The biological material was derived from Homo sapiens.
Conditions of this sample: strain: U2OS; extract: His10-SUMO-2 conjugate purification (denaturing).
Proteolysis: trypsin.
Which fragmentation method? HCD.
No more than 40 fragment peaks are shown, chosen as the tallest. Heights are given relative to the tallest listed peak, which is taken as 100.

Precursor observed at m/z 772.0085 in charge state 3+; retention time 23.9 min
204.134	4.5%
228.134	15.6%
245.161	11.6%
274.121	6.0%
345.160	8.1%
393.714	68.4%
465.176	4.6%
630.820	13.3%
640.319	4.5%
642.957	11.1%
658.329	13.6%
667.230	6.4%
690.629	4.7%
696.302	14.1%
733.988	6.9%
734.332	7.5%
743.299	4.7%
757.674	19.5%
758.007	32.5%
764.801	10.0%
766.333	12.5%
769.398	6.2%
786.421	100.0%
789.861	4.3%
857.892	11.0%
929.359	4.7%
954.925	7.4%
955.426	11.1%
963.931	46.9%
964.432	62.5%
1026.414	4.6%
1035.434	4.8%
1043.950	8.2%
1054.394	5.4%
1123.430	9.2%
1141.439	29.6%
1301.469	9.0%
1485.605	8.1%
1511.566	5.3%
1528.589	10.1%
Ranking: {"[+43.0058]-ALC[+57.0215]PDHDSDSSGKDPRNSQGK": "90%"}
Modifications: carbamylation on the N-terminus and carbamidomethylation on C3
Precursor mass error: -0.1 ppm
Cleavages seen: 6 of 20
Protein: Zinc transporter ZIP6 (SLC39A6, Q13433)
Location: 144-164
Species: Homo sapiens
Residues the ladder does not order: A1-L2, P4-D5, H6-D9, S10-D14, P15-Q19, G20-K21
What each peak is:
| m/z | ion |
|---|---|
| 204.134 | y2 |
| 228.134 | b2 |
| 274.121 | internal LC[+57.0215] |
| 393.714 | y7 2+ |
| 465.176 | internal PDHD |
| 630.820 | y12 2+ |
| 640.319 | internal PRNSQG |
| 642.957 | y18 3+ |
| 667.230 | internal PDHDSD |
| 696.302 | y19 3+ |
| 764.801 | b14 2+ |
| 766.333 | precursor-NH3 3+ |
| 769.398 | y7-NH3 |
| 786.421 | y7 |
| 857.892 | y16 2+ |
| 954.925 | y18-H2O 2+ |
| 955.426 | y18-NH3 2+ |
| 963.931 | y18 2+ |
| 964.432 | y18 2+ iso1 |
| 1035.434 | y19-NH3 2+ |
| 1043.950 | y19 2+ |
| 1054.394 | b9 |
| 1511.566 | b14-NH3 |
| 1528.589 | b14 |